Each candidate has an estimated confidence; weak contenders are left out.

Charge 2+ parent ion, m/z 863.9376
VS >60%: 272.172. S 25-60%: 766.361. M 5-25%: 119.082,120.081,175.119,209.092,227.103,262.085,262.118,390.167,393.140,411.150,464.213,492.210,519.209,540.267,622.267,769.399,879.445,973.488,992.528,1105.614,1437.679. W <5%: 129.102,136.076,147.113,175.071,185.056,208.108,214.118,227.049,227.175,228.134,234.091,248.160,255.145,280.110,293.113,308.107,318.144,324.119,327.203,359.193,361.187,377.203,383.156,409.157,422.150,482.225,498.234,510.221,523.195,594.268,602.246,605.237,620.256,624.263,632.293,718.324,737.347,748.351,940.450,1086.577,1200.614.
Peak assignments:
ion	m/z
F immonium	120.081
y1-18	129.102
Y immonium	136.076
y1	147.113
a2	234.091
y2	248.160
b2	262.085
NVL internal	327.203
y3-18	359.193
FNV internal	361.187
y3	377.203
PEY internal	390.167
b3	409.157
C(+57.02)FN internal	422.150
PEYE internal	519.209
b4	523.195
y4	540.267
a5	594.268
b5-17	605.237
PEYET internal	620.256
b5	622.267
b6-17	718.324
y6-18	748.351
y6	766.361
y7	879.445
y8	992.528
y9	1105.614
Match: TC(+57.02)FNVLLLPEYETK
Chance of being right: 99%
Modifications: carbamidomethylation on C2; Calculated monoisotopic mass: 1725.8648 Da; Precursor mass error: -2.4 ppm; Bonds covered: 11 of 13; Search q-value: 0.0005; Measured neutral mass: 1725.861 Da; Stretches of unproven order: T1-C2, P9-E10

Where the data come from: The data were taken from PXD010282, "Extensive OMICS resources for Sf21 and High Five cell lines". Species in the dataset: Spodoptera frugiperda and Trichoplusia ni. Conditions of this sample: strain: Sf21; material: cells; extract: tryptic peptides, high pH reversed-phase prefractionated; method: MaxQuant Andromeda peak list, HCD FTMS. The digest was prepared with trypsin. Fragments with a clear isotope pattern were recalculated as singly charged ions.